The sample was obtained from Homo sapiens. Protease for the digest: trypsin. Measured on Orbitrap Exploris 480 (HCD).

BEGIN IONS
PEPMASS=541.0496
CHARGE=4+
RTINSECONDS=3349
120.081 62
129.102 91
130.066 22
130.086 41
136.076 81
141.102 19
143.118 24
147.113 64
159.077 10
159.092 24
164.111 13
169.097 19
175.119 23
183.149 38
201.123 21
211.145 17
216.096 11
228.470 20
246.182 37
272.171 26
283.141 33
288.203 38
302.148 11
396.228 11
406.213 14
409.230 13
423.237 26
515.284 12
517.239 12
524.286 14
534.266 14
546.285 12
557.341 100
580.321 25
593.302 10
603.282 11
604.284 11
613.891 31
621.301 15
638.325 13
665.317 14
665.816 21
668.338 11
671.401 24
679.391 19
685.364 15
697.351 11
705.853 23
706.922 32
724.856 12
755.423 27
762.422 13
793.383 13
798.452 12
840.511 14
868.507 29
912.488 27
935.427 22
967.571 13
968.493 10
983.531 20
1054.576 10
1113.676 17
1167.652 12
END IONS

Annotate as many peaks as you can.
- 120.081: Imm-F
- 129.102: y1-H2O+
- 130.086: y1-NH3+
- 136.076: Imm-Y
- 147.113: y1+
- 183.149: int(IP-CO)
- 211.145: int(IP)
- 216.096: int(QS)
- 246.182: y2+
- 302.148: b5-H2O++
- 406.213: b3+
- 517.239: b4-NH3+
- 534.266: b4+
- 557.341: y10++
- 593.302: a5+
- 603.282: b5-H2O+
- 604.284: b5-NH3+
- 613.891: y11++
- 621.301: b5+
- 671.401: y12++
- 706.922: y13++
- 762.422: y14-NH3++
- 935.427: b8+
- 1113.676: y10+

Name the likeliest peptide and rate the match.
KNYQSQADIPIRSPFGIVK
Match confidence: 0.99

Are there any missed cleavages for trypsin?
Cleavage did not occur after K1 and R12; the total is 2.

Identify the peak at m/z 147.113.
The peak at m/z 147.113 is y1+: the last residue (K), charge 1+.

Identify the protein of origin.
Zinc finger protein 638 (ZNF638, Q14966), residues 371 to 389.

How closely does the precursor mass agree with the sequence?
m/z calculated: 541.0496. Resulting error: +0.1 ppm.